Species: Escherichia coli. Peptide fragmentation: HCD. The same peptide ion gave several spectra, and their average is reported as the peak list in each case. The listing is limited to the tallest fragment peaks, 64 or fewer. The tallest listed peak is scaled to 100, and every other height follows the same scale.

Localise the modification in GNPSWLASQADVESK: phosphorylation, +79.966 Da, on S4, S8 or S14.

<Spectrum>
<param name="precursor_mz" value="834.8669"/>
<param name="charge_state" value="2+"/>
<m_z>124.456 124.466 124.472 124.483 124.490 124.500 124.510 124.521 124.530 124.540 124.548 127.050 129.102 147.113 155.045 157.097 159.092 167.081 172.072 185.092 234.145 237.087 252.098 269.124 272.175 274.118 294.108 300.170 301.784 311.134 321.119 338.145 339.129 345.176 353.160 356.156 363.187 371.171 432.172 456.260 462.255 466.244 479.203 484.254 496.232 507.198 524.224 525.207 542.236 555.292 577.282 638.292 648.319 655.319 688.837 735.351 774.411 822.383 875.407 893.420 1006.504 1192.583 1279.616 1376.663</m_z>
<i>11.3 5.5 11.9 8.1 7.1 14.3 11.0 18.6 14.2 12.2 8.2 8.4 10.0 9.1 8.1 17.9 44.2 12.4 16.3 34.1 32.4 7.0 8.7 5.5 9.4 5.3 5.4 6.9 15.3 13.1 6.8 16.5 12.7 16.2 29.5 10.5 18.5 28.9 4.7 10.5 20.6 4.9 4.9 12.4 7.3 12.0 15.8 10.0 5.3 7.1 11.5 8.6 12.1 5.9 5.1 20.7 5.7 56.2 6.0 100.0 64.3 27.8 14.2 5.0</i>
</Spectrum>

Supporting ion data: b4 at 356.156, b5 at 542.236 and b6 at 655.319. Fit: S8, not S4. When tested against y2 at 234.145, y3 at 363.187 and y4 at 462.255, the placement at S8 holds and the placement at S14 does not. Site assignment: S8 (GNPSWLAS(ph)QADVESK).

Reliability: 99%
Peak labels:
159.092: Imm-W
234.145: y2
353.160: internal PSW-H2O
371.171: internal PSW
462.255: y4
363.187: y3
338.145: b4-H2O
172.072: b2
345.176: y3-H2O
524.224: b5-H2O
339.129: b4-NH3
484.254: internal PSWL
648.319: y6
577.282: y5
356.156: b4
129.102: y1-H2O
525.207: b5-NH3
147.113: y1
252.098: b3-NH3
638.292: b6-NH3
155.045: b2-NH3
555.292: internal PSWLA
655.319: b6
269.124: b3
542.236: b5